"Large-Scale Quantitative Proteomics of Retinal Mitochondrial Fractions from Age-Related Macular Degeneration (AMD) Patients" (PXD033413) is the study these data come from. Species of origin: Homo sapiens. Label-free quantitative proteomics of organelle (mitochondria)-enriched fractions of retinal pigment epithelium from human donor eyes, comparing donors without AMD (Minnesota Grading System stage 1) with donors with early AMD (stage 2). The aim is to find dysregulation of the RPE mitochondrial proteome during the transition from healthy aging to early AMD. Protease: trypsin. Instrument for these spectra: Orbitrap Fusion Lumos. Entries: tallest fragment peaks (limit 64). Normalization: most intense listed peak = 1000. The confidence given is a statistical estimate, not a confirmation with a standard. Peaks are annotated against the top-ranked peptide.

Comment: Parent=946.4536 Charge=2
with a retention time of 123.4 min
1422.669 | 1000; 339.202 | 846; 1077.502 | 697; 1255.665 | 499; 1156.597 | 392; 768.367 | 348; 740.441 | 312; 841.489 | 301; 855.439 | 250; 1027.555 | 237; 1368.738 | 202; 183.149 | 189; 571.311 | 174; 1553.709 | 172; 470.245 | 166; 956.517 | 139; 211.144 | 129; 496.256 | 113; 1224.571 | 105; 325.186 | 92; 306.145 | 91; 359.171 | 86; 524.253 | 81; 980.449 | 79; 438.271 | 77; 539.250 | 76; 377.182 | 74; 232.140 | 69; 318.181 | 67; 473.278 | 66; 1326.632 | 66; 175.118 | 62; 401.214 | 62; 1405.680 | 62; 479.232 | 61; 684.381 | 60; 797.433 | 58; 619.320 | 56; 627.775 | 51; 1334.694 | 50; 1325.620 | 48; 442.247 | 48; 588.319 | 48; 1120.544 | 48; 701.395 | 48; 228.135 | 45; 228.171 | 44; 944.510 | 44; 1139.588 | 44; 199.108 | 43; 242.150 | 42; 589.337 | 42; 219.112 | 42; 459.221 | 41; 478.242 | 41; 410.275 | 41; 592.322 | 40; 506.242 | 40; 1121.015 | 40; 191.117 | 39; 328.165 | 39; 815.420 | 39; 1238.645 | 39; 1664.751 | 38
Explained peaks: [(175.118, "y1"), (183.149, "a2"), (199.108, "internal-PT"), (211.144, "b2"), (242.150, "internal-LQ"), (339.202, "b3"), (401.214, "y3"), (442.247, "a4"), (470.245, "b4"), (539.250, "y9++"), (768.367, "y6"), (815.420, "b7"), (980.449, "y8"), (1077.502, "y9"), (1224.571, "y10"), (1325.620, "y11"), (1326.632, "b12-H2O"), (1422.669, "y12"), (1553.709, "y13"), (1664.751, "y14-NH3")]
Leading candidate: PLQMPTFPPDYGFPER
Match probability: 99%
Alternatives: none found
PTMs: none; Molecular formula: C89H126N20O24S; Calculated mass: 1890.8975 Da; Mass error: -2.5 ppm; Intensity explained: 49%; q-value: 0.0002; Species: Homo sapiens; Measured neutral mass: 1890.893 Da; Termini: one end was not made by the enzyme; Order not fixed by the main ion series: P1-L2, P9-D10, Y11-F13, P14-E15